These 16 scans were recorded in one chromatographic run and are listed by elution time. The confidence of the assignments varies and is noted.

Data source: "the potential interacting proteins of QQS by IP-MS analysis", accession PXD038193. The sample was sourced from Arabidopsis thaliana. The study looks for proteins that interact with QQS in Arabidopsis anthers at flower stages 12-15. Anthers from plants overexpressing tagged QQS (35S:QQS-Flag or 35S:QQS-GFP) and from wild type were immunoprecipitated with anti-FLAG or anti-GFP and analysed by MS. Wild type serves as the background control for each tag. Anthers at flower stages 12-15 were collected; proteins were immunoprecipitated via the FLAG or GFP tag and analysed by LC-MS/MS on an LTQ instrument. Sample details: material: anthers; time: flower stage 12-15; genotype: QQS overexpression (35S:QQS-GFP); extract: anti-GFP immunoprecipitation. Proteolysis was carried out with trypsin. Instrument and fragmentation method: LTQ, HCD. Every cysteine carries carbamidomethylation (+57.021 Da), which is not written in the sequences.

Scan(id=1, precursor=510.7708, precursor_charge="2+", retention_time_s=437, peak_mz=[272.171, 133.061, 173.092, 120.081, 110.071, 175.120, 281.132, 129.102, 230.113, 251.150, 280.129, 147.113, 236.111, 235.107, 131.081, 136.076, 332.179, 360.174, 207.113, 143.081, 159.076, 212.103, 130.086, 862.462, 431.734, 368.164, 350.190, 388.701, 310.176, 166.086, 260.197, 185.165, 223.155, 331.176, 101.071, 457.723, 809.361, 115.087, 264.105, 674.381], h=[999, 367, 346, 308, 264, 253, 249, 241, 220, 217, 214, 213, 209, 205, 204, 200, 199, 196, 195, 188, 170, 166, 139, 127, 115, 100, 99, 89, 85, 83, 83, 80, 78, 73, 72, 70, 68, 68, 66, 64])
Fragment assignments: [(175.120, "y1 +R"), (674.381, "y5"), (862.462, "y7 +ST"), (431.734, "y7 2+"), (159.076, "b2 +SA"), (131.081, "a2")]
Likeliest peptide: SASTEEIKR
Confidence: 0.90

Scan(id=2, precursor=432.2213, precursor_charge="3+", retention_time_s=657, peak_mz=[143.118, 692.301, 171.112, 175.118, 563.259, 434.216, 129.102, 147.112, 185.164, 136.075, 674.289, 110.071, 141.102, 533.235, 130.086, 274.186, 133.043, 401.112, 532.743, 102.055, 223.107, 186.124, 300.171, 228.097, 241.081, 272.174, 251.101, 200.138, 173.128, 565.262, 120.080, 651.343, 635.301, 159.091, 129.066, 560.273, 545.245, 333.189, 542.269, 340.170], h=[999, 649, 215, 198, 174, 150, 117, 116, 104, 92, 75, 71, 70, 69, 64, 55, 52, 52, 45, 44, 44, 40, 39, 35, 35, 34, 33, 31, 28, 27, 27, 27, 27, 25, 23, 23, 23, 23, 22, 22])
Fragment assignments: [(147.112, "y1 +K"), (560.273, "y4 +YSY"), (129.102, "y1-H2O"), (130.086, "y1-NH3"), (542.269, "y4-H2O"), (340.170, "y5-H2O 2+"), (532.743, "y8-H2O 2+"), (533.235, "y8-NH3 2+"), (185.164, "a2"), (102.055, "imm E"), (110.071, "imm H"), (136.075, "imm Y")]
Likeliest peptide: VIQQEHYSYK
Confidence: 0.60

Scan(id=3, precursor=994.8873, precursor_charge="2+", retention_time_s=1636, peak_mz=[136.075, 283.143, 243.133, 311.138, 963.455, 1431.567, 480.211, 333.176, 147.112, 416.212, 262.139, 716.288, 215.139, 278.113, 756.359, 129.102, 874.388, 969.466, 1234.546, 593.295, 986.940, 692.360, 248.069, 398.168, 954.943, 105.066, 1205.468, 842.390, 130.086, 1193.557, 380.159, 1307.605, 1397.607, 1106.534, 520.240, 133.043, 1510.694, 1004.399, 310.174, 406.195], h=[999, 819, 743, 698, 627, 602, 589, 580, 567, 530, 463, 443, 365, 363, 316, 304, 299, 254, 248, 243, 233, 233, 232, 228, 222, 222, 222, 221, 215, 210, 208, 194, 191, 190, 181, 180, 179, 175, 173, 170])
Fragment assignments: [(147.112, "y1 +K"), (310.174, "y2 +Y"), (1004.399, "y7"), (1205.468, "y9 +SN"), (1431.567, "y11 +PE"), (716.288, "y11 2+"), (311.138, "b2 +YF"), (398.168, "b3 +S"), (129.102, "y1-H2O"), (130.086, "y1-NH3"), (380.159, "b3-H2O"), (283.143, "a2"), (133.043, "imm C(cam)"), (136.075, "imm Y")]
Likeliest peptide: YFSCPESNTCCCLYK
Confidence: 0.99
Looks chimeric with: LEYNYNSHNVYIM[Oxidation]ADK [z=2] - b2 243.133, y2 262.139, y3 333.176, b3 406.195, y4 480.211, b4 520.240, y5 593.295, y6 756.359, y8 969.466, y9 1106.534, y10 1193.557, b10 1234.546, y11 1307.605, b11 1397.607, b12 1510.694

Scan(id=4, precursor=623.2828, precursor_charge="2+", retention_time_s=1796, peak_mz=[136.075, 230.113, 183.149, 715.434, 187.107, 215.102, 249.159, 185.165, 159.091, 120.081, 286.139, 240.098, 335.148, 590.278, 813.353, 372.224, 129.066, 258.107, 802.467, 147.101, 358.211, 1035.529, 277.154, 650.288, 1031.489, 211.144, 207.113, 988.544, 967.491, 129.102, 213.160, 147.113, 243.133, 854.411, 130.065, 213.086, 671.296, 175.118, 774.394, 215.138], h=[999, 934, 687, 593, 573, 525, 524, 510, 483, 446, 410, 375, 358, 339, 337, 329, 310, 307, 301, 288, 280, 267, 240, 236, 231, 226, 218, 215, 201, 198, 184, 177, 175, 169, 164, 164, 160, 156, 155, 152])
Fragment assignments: [(175.118, "y1 +R"), (335.148, "y2 +C"), (650.288, "y5 +TVD"), (813.353, "y6 +Y"), (215.102, "b2 +DV"), (286.139, "b3 +A"), (187.107, "a2"), (120.081, "imm F"), (136.075, "imm Y")]
Likeliest peptide: DVAFYTVDCR
Confidence: 0.99

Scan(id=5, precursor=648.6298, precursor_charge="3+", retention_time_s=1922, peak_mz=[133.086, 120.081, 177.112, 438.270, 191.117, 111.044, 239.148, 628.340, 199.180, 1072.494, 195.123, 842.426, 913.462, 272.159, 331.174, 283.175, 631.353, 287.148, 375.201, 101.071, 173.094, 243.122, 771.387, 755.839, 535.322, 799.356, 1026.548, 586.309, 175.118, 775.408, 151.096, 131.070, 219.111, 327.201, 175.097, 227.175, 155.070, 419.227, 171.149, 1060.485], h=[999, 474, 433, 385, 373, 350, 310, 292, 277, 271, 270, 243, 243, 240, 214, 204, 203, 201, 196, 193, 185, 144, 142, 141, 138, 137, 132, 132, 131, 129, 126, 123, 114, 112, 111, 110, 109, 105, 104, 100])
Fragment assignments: [(175.118, "y1 +R"), (1060.485, "y8"), (755.839, "y12 2+"), (799.356, "y13 2+ +S"), (219.111, "b2 +AF"), (191.117, "a2"), (101.071, "imm Q"), (120.081, "imm F")]
Likeliest peptide: AFQSPDTHSNCFTYLR
Confidence: 0.90
Looks chimeric with: TAVLAAANPAWGR [z=2] - b3 272.159, y5 586.309, y7 771.387, y8 842.426, y9 913.462, y10 1026.548

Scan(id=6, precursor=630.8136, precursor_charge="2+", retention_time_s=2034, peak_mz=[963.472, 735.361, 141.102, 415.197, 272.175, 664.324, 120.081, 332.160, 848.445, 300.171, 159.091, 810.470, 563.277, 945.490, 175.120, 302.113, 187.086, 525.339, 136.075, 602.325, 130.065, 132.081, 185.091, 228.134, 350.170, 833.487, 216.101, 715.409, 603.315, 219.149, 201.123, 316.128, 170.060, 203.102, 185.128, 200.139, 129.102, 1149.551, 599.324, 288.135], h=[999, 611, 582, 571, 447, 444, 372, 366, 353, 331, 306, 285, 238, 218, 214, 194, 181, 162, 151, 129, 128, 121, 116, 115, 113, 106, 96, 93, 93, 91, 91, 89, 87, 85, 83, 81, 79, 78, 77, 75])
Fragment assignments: [(175.120, "y1 +R"), (602.325, "y5"), (715.409, "y6 +I"), (945.490, "y8 +TE"), (316.128, "b2 +WE"), (288.135, "a2"), (159.091, "imm W")]
Likeliest peptide: WETEIAENLR
Confidence: 0.90

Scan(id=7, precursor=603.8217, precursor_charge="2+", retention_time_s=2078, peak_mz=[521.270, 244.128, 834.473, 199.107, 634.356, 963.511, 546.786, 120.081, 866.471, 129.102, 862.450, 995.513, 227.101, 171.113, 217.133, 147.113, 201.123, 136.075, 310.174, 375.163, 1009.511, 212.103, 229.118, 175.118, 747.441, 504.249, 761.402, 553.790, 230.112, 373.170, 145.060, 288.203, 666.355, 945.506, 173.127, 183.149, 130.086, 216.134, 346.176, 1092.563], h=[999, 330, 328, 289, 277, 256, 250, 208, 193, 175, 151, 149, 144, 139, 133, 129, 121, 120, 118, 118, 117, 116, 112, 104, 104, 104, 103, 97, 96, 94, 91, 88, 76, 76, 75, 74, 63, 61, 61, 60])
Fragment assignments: [(147.113, "y1 +K"), (310.174, "y2 +Y"), (521.270, "y4 +PN"), (634.356, "y5 +L"), (747.441, "y6 +I"), (834.473, "y7 +S"), (963.511, "y8 +E"), (145.060, "b2 +SG"), (244.128, "b3 +V"), (373.170, "b4 +E"), (129.102, "y1-H2O"), (130.086, "y1-NH3"), (504.249, "y4-NH3"), (945.506, "y8-H2O"), (216.134, "a3"), (173.127, "SI-CO internal"), (201.123, "SI internal"), (212.103, "PN internal"), (229.118, "VE internal"), (375.163, "PNY internal"), (136.075, "imm Y")]
Likeliest peptide: SGVESILPNYK
Confidence: 0.99
Looks chimeric with: IPESLTNIYR [z=2] - y1 175.118, y5 666.355, y7 866.471, y8 995.513, y9 1092.563

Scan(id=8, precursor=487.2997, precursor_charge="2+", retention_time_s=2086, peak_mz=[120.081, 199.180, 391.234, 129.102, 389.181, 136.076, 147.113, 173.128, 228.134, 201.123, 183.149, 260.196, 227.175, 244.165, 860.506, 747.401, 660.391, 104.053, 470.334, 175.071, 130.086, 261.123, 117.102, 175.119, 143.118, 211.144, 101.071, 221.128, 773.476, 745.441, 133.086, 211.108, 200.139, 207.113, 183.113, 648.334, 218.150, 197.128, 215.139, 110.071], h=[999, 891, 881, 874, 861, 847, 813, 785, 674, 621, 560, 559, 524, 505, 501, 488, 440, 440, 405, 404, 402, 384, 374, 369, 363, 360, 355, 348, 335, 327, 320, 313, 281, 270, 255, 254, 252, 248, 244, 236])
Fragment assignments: [(147.113, "y1 +K"), (218.150, "y2 +A"), (660.391, "y6"), (773.476, "y7 +I"), (860.506, "y8 +S"), (201.123, "b2 +IS"), (129.102, "y1-H2O"), (130.086, "y1-NH3"), (200.139, "y2-H2O"), (183.113, "b2-H2O"), (173.128, "a2")]
Likeliest peptide: ISILETVAK
Confidence: 0.99

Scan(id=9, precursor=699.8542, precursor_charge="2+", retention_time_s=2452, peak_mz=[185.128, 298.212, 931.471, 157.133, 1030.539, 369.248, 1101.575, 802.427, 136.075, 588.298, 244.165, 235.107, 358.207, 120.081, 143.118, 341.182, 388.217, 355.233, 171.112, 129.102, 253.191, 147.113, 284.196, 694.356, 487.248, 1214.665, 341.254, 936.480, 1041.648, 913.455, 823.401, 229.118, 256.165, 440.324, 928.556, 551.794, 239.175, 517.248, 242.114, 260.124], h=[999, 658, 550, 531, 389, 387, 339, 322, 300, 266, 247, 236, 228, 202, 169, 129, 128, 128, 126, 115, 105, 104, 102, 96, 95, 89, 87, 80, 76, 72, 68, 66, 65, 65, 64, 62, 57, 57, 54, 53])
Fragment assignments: [(147.113, "y1 +K"), (694.356, "y6"), (823.401, "y7 +E"), (936.480, "y8 +L"), (171.112, "b2 +LG"), (129.102, "y1-H2O"), (143.118, "a2"), (136.075, "imm Y")]
Likeliest peptide: LGYELEGPYMVK
Confidence: 0.90

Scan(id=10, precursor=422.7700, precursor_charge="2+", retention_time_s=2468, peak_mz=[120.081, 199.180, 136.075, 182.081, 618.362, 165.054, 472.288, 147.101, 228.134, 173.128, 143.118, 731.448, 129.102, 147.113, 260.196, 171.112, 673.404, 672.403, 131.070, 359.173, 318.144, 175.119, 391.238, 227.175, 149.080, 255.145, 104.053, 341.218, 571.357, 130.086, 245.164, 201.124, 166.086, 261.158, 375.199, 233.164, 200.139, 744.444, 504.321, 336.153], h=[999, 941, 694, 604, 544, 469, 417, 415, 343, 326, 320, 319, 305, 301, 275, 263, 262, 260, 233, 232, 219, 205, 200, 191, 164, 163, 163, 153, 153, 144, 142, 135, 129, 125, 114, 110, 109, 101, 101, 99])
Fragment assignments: [(147.113, "y1 +K"), (260.196, "y2 +L"), (391.238, "y3 +M"), (504.321, "y4 +L"), (618.362, "y5 +N"), (731.448, "y6 +L"), (227.175, "b2 +LL"), (341.218, "b3 +N"), (129.102, "y1-H2O"), (130.086, "y1-NH3"), (199.180, "a2"), (359.173, "NLM internal"), (104.053, "imm M")]
Likeliest peptide: LLNLMLK
Confidence: 0.99

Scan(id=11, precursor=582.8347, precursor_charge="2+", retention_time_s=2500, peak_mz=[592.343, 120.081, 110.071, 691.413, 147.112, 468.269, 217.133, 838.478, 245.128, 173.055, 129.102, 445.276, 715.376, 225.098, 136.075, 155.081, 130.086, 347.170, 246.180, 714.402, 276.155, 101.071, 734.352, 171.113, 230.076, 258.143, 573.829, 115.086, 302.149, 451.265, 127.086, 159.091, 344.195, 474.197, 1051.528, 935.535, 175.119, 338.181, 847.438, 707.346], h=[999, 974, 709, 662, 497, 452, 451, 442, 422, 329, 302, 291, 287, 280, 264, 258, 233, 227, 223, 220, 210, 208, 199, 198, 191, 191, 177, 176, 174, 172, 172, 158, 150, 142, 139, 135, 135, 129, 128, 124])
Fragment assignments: [(147.112, "y1 +K"), (276.155, "y2 +E"), (714.402, "y6"), (225.098, "b2 +HS"), (338.181, "b3 +L"), (451.265, "b4 +L"), (129.102, "y1-H2O"), (130.086, "y1-NH3"), (258.143, "y2-H2O"), (573.829, "precursor-H2O 2+"), (110.071, "imm H")]
Likeliest peptide: HSLLPLLDEK
Confidence: 0.99
Looks chimeric with: DGGPFVFAQVK [z=2] - b2 173.055, b3 230.076, y2 246.180, y4 445.276, b5 474.197, y5 592.343, y6 691.413, y7 838.478, y8 935.535

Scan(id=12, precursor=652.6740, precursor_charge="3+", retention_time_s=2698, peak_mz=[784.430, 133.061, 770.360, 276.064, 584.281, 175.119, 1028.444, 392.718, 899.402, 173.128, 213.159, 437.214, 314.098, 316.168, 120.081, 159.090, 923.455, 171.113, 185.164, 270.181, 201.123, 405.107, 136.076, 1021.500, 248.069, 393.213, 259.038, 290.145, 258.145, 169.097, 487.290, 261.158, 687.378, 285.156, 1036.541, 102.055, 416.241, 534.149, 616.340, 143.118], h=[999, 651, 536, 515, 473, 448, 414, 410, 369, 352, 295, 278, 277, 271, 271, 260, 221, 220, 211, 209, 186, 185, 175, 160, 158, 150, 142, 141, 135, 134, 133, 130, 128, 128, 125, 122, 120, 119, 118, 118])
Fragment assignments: [(175.119, "y1 +R"), (616.340, "y5"), (687.378, "y6 +A"), (784.430, "y7 +P"), (392.718, "y7 2+"), (213.159, "b2 +VL"), (185.164, "a2"), (258.145, "VTG internal"), (102.055, "imm E")]
Likeliest peptide: VLVTGTGPMGCVPAELAQR
Confidence: 0.90
Looks chimeric with: DCEEWFFDR [z=2] - b2 276.064, y2 290.145, b3 405.107, y3 437.214, b4 534.149, y4 584.281, y5 770.360, y6 899.402, y7 1028.444

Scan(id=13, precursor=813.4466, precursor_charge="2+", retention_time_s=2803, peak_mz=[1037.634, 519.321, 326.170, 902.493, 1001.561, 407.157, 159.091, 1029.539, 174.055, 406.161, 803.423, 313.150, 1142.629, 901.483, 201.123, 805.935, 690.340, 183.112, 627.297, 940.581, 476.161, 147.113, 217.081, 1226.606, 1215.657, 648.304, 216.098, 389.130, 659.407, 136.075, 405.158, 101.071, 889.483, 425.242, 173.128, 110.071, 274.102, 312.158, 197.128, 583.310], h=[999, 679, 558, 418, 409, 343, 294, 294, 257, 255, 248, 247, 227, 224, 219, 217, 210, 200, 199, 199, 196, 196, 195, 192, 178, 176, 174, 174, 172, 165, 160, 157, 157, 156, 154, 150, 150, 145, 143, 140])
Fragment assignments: [(147.113, "y1 +K"), (659.407, "y7"), (940.581, "y10 +PAI"), (1037.634, "y11 +P"), (519.321, "y11 2+"), (201.123, "b2 +IS"), (183.112, "b2-H2O"), (312.158, "b3-H2O"), (173.128, "a2"), (274.102, "SEG internal"), (389.130, "EGSD internal")]
Likeliest peptide: ISEGSDPPAIAALGSLK
Confidence: 0.90

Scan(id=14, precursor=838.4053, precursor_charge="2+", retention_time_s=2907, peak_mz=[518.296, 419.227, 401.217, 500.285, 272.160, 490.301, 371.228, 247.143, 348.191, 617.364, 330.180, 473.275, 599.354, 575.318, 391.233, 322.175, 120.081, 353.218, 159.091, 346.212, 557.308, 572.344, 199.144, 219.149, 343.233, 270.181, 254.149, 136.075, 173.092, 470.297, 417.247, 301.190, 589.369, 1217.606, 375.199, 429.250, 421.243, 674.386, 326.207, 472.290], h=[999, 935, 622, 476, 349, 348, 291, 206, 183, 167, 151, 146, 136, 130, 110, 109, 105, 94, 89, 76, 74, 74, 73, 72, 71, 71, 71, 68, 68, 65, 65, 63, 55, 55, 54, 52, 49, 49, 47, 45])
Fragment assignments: [(1217.606, "y10"), (159.091, "imm W")]
Likeliest peptide: NAWSPAWTLQSVCR
Confidence: 0.60

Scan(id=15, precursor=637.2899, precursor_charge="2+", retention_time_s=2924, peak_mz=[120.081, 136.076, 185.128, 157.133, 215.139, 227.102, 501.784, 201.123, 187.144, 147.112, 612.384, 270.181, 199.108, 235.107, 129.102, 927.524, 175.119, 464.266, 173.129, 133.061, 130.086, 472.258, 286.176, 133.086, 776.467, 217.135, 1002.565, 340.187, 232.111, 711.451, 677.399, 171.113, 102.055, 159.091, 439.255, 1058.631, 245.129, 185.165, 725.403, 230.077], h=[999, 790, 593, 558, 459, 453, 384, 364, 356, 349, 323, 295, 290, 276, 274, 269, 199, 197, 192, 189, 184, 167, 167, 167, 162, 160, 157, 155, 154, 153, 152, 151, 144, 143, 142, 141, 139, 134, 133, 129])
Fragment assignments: [(147.112, "y1 +K"), (230.077, "b3 +DGG"), (129.102, "y1-H2O"), (130.086, "y1-NH3"), (102.055, "imm E"), (120.081, "imm F")]
Likeliest peptide: DGGFEEIFMTK
Confidence: 0.60

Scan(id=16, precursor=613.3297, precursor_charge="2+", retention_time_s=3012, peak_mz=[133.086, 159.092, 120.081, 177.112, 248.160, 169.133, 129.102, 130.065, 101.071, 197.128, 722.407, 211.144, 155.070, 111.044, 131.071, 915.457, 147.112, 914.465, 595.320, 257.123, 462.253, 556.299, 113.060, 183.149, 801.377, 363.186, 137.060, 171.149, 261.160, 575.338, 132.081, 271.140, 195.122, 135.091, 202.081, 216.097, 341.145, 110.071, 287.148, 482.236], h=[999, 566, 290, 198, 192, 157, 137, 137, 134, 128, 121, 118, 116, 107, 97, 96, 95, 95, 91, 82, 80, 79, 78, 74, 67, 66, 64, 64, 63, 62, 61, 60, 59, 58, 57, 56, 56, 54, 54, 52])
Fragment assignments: [(147.112, "y1 +K"), (248.160, "y2 +T"), (363.186, "y3 +D"), (462.253, "y4 +V"), (575.338, "y5 +I"), (722.407, "y6 +F"), (129.102, "y1-H2O"), (101.071, "a1"), (216.097, "a2"), (120.081, "imm F")]
Likeliest peptide: QDFLFIVDTK
Confidence: 0.99